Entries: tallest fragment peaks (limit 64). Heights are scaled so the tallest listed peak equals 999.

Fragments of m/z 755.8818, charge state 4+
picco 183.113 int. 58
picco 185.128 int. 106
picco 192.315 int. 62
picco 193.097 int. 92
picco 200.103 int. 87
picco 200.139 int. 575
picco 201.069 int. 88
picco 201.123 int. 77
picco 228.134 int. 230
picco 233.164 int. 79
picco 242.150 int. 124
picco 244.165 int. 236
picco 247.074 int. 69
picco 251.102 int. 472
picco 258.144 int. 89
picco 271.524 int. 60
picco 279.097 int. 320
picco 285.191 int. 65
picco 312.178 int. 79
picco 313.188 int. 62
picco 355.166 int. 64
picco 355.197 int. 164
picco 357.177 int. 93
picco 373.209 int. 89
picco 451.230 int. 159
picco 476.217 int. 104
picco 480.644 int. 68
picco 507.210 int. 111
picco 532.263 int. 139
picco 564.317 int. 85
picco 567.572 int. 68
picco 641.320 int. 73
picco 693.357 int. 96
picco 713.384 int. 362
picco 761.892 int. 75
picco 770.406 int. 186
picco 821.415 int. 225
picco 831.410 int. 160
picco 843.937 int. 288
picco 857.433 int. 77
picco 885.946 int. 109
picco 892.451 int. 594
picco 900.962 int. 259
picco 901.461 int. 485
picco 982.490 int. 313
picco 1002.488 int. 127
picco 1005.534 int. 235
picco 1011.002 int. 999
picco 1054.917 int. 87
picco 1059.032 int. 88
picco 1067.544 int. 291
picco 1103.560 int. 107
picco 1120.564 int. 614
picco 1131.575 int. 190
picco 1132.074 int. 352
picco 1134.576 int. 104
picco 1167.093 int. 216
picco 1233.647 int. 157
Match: MDSGIALAGALGYNFNPVRLEAEVGYHR
Confidence in the match: 0.90
Other possibilities: -
Formula: C134H206N38O40S; Theoretical neutral mass: 3019.4974 Da; Bonds covered: 13 of 27; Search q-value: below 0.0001; Protein match: Hemagglutinin-related protein (CT0068, Q8KGA0); Observed mass: 3019.498 Da
Annotated peaks:
  312.18 y2
  532.26 y4
  831.41 y7
  713.38 y12^2+
  770.41 y13^2+
  843.94 y14^2+
  900.96 y15^2+
  982.49 y16^2+
  1011.00 y17^2+
  1067.54 y18^2+
  1131.58 y20^2+
  1167.09 y21^2+
  247.07 b2
  761.89 y13-17^2+
  892.45 y15-17^2+
  1002.49 y17-17^2+
  1059.03 y18-17^2+
  185.13 internal-IA
  200.10 internal-AGA
  242.15 internal-GIA
  258.14 internal-SGI
  313.19 internal-ALAG
  357.18 internal-AEVG
  901.46 y15^2+ iso1
  1132.07 y20^2+ iso1
Probably co-isolated: DYLDLAQEIFER [z=2] - b2 279.10, y3 451.23, b4 507.21, y4 564.32, y5 693.36, y6 821.42, y8 1005.53, y9 1120.56, y10 1233.65

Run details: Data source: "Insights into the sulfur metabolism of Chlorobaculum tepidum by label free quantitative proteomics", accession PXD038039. Material from Chlorobaculum tepidum TLS was analysed. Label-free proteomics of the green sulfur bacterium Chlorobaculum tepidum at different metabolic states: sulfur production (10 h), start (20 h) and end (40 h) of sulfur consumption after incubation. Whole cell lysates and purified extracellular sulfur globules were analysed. Sample details: material: whole cell lysate; time: 40 hours post incubation. Enzymatic digestion was performed using trypsin. Fragmentation by HCD.